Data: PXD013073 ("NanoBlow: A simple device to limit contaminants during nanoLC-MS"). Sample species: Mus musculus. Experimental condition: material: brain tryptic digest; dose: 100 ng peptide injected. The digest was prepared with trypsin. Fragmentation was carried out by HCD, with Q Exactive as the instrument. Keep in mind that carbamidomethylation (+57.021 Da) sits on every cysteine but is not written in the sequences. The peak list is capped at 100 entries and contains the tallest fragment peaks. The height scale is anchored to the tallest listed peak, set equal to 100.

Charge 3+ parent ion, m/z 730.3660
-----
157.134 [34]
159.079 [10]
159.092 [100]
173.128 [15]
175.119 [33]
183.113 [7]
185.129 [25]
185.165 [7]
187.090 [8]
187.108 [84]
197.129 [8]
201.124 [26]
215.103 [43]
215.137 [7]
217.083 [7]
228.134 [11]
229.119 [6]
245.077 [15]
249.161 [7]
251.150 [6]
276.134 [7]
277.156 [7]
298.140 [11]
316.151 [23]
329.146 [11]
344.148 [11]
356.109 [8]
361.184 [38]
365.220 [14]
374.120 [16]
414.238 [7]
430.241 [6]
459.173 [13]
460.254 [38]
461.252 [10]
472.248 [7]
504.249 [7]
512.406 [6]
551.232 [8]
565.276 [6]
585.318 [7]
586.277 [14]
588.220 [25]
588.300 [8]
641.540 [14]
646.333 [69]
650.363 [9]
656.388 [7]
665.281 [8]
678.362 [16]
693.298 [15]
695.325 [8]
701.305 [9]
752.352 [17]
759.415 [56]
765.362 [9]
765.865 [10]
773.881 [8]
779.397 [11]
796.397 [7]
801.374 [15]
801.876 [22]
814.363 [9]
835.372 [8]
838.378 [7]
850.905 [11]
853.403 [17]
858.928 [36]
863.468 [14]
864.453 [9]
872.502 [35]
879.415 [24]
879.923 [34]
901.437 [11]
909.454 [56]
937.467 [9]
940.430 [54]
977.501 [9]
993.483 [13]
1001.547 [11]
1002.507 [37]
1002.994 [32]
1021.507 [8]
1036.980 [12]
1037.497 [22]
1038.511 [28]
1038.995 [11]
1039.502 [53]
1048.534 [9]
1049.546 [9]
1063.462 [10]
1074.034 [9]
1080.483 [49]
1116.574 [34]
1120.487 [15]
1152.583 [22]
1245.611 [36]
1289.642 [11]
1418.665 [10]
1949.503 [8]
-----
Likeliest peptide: LAWTGIQEHLVSTGFNQMR selected as M+1
P(correct): 70%
Alternative assignments: none close
Observed mass: 2188.076 Da (M+1 peak)
Peak identities: a2 (157.134) | imm(W) (159.092) | y1 (175.119) | b2 (185.129) | y5 (695.325) | y6 (752.352) | y13-NH3(2+) (765.362) | y13-NH3(2+)+i (765.865) | y13(2+) (773.881) | y7 (853.403) | y15(2+) (858.928) | y16(2+) (909.454) | y8 (940.430) | y17-H2O(2+) (993.483) | y9 (1039.502) | y10 (1152.583) | y11 (1289.642)